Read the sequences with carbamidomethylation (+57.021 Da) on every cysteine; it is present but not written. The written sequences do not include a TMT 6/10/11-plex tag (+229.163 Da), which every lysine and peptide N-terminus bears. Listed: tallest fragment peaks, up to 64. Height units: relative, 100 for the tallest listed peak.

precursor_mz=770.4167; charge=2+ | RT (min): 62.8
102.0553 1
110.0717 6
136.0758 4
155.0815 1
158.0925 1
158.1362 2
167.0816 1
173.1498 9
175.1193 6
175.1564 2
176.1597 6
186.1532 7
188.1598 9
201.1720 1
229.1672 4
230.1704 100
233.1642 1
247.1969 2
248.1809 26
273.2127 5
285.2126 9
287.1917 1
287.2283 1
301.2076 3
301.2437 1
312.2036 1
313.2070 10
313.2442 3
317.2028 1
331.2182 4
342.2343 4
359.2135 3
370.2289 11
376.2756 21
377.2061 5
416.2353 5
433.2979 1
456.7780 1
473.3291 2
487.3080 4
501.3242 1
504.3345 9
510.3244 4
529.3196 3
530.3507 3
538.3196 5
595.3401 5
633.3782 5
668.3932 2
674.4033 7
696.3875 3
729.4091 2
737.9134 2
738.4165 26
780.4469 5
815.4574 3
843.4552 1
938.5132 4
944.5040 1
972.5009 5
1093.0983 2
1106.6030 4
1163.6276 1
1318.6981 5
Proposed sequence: M[+15.9949]GPAGTFEQK
Certainty: 90%
Other possibilities: none
Mass error: +1.3 ppm
Backbone bonds with an ion: 7 of 9
Measured neutral mass: 1538.819 Da
Annotated peaks: 102.0553 [imm. E], 230.1704 [whole tag], 370.2289 [b2-CH4SO], 376.2756 [y1], 377.2061 [b1], 487.3080 [y2-NH3], 504.3345 [y2], 538.3196 [b4-CH4SO], 595.3401 [b5-CH4SO], 633.3782 [y3], 696.3875 [b6-CH4SO], 738.4165 [p-CH4SO 2+], 780.4469 [y4], 843.4552 [b7-CH4SO], 938.5132 [y6], 972.5009 [b8-CH4SO], 1106.6030 [y8], 1163.6276 [y9]

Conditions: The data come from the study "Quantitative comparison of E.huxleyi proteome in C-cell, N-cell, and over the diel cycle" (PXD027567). The sample was sourced from Emiliania huxleyi. Quantitative TMT proteomics of whole-cell Emiliania huxleyi proteome over a 24 hour light/dark cycle, and comparing calcifying C-cells with non-calcifying N-cells. The design samples time points across the diel cycle. Protease used: trypsin. Measured on Q Exactive HF (HCD).